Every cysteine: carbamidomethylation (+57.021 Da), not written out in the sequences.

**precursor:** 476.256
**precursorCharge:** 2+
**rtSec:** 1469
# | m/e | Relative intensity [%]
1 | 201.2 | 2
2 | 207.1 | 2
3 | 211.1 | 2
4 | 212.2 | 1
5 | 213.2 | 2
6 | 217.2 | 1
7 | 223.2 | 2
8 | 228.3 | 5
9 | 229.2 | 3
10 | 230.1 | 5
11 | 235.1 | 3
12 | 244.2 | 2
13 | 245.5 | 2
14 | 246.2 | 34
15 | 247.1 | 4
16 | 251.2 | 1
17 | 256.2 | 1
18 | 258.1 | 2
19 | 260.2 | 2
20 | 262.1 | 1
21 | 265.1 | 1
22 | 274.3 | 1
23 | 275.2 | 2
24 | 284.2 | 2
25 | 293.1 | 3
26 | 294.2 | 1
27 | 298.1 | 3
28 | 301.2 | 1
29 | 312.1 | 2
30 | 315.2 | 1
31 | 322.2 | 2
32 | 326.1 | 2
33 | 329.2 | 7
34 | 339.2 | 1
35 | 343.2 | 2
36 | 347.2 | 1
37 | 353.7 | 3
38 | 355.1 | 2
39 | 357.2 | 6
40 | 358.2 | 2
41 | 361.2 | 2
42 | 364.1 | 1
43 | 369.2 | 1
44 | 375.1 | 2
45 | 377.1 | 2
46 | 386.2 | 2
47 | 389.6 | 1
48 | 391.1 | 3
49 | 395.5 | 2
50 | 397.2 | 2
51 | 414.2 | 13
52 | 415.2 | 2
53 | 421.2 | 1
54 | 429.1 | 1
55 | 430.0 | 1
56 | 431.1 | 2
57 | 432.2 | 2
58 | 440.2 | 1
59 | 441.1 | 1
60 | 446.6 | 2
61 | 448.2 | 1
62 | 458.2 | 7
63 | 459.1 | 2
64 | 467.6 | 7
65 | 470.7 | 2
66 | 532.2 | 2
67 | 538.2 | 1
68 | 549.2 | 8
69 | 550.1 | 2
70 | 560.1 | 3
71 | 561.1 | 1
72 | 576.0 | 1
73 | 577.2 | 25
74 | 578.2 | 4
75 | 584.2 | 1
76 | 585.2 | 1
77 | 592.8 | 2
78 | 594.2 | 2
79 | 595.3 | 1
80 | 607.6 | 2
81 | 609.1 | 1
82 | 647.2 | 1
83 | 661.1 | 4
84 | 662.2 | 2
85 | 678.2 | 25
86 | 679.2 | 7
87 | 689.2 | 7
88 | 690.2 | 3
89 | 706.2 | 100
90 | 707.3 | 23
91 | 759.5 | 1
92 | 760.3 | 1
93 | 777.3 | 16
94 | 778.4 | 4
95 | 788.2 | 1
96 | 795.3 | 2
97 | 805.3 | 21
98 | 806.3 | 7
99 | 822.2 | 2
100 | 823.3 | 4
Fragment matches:
246.2 y2 +VK
343.2 b2 +RW
414.2 b3 +A
577.2 b4 +Y
706.2 b5 +E
805.3 b6 +V
357.2 y3-H2O
397.2 b3-NH3
560.1 b4-NH3
689.2 b5-NH3
386.2 a3
678.2 a5
777.3 y6-H2O or a6
358.2 y3-H2O iso1
415.2 b3 iso1
561.1 b4-NH3 iso1
578.2 b4 iso1
690.2 b5-NH3 iso1
707.3 b5 iso1
806.3 b6 iso1
Interpretation: RWAYEVK
Confidence: high, 99%
Modified residues: none; Elemental formula: C45H66N12O11; Monoisotopic mass: 950.4974 Da; Matched intensity: 63%; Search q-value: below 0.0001; Protein: Ornithine aminotransferase (rocD, P38021); Protein's organism: Bacillus subtilis; Precursor neutral mass: 950.497 Da; Order not fixed by the main ion series: R1-W2

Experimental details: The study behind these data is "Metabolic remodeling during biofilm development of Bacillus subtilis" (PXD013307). The sample was prepared from Bacillus subtilis subsp. subtilis NCIB 3610 = ATCC 6051 = DSM 10. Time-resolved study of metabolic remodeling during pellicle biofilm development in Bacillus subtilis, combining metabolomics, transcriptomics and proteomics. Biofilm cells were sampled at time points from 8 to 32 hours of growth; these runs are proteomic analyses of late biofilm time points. Conditions of this sample: strain: NCIB 3610; material: pellicle biofilm cells; time: 32 h. Digested with trypsin. Acquired with HCD fragmentation. Fragment m/z values are accurate only to about 0.5.